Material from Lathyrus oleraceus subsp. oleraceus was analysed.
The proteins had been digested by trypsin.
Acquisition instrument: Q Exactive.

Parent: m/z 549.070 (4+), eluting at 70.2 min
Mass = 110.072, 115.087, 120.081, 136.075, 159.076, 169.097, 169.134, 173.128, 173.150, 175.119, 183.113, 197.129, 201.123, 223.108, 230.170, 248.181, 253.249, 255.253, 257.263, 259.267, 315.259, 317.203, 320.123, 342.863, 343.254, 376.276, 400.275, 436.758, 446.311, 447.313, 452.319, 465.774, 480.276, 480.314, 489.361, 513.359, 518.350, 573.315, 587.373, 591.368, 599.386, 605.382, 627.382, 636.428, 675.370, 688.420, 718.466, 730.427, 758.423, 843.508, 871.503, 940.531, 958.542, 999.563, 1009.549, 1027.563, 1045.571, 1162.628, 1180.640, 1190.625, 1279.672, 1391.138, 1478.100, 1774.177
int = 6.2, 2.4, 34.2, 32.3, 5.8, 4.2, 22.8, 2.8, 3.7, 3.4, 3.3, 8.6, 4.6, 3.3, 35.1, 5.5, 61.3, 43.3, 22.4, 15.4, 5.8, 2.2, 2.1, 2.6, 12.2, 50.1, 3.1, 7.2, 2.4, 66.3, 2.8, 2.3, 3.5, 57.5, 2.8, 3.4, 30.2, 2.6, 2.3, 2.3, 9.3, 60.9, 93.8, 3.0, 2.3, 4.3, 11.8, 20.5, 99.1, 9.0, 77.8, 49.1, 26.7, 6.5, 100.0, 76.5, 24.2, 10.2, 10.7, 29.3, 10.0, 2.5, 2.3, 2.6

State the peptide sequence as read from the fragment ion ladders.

The precursor ion at m/z 549.070 carries charge 4+, so its neutral mass is 2192.251 Da.

y-ion ladder, read starting at the C-terminus, from H2O plus a proton (19.018):
y1 376.276: +357.258 = K(+229.16)
y2 447.313: +71.037 = A
y3 518.350: +71.037 = A
y4 605.382: +87.032 = S
y5 718.466: +113.084 = L/I
Going from the last y ion to the whole peptide (MH+): 1474.79 = a gap, not read here

b series, read from the N-terminus, beginning at a proton (1.007):
b1 343.254: +342.247 = L/I with the terminal +229.16
b2 480.314: +137.060 = H
b3 627.382: +147.068 = F
b4 758.423: +131.041 = M
b5 871.503: +113.080 = L/I
b6 958.542: +87.039 = S
b7 1045.571: +87.029 = S
b9 1279.672: +234.101 = possibly A + Y, or F + S, or H + P (order not shown)

The complement of y 718.466 lies 196.13 from b 1279.672: possibly P + V (order not shown)

Together the steps give (tmt)-LHFMLSS[234.101 Da][196.13 Da]LSAAK(tmt), with each open stretch written as its mass. L is written for L/I.

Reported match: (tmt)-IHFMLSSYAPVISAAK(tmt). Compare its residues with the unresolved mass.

YA accounts for the 234.101 gap (calc. 234.100).
PV accounts for the 196.13 gap (calc. 196.121).
Its calculated mass is 2192.243 Da, and the precursor gives 2192.251.

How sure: very high
Assigned peaks:
mz,ion
110.072,immonium H
120.081,immonium F
136.075,immonium Y
159.076,int. SA
169.097,int. AP
169.134,int. PV-CO
173.128,int. LS-CO
183.113,int. LS-H2O
197.129,int. PV
201.123,int. LS
230.170,tag ion
315.259,a1+
343.254,b1+
376.276,y1+
447.313,y2+
452.319,a2+
480.314,b2+
518.350,y3+
587.373,y4-H2O+
599.386,a3+
605.382,y4+
627.382,b3+
718.466,y5+
730.427,a4+
758.423,b4+
843.508,a5+
871.503,b5+
940.531,b6-H2O+
958.542,b6+
1027.563,b7-H2O+
1045.571,b7+
1190.625,b8-H2O+
1279.672,b9+